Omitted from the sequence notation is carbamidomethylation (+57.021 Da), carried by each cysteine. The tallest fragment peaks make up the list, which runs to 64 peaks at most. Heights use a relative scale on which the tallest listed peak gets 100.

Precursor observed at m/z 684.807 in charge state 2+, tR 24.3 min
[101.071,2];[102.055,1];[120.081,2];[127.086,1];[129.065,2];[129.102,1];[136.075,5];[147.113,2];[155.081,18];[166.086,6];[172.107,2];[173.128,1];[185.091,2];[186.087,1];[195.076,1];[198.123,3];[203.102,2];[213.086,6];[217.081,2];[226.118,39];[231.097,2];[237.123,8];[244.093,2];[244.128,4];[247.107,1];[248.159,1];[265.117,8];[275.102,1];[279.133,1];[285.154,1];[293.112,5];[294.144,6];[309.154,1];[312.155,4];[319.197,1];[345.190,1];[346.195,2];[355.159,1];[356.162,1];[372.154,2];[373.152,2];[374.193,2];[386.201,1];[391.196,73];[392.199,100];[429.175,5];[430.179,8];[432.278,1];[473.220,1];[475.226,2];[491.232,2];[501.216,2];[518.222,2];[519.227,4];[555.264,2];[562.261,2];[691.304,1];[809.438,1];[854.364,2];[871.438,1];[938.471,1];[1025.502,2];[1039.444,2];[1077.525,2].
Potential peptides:
1. ETVGQYESHTAF, 90%
PTMs: none
Molecular formula: C60H85N15O22
Calculated mass: 1367.5994 Da
Matched intensity: 12%
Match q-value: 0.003
Termini: one end was not made by the enzyme
Order not fixed by the main ion series: E1-T2, G4-Q5, H9-T10
Ions assigned:
| m/z | ion |
|---|---|
| 101.071 | imm. Q |
| 102.055 | a1 |
| 120.081 | imm. F |
| 136.075 | imm. Y |
| 166.086 | y1 |
| 203.102 | a2 |
| 213.086 | b2-H2O |
| 231.097 | b2 |
| 237.123 | y2 |
| 312.155 | b3-H2O |
| 475.226 | y4 |
| 562.261 | y5 |
| 691.304 | y6 |
| 854.364 | y7 |
| 1039.444 | y9 |

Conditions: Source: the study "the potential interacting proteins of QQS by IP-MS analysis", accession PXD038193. The origin of the sample is Arabidopsis thaliana. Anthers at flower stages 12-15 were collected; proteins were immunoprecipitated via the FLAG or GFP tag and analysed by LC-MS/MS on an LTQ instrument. Recorded for this sample: material: anthers; time: flower stage 12-15; genotype: QQS overexpression (35S:QQS-Flag); extract: anti-FLAG immunoprecipitation. Enzymatic digestion was performed using trypsin. Mass spectrometer: LTQ. Fragmentation method: HCD.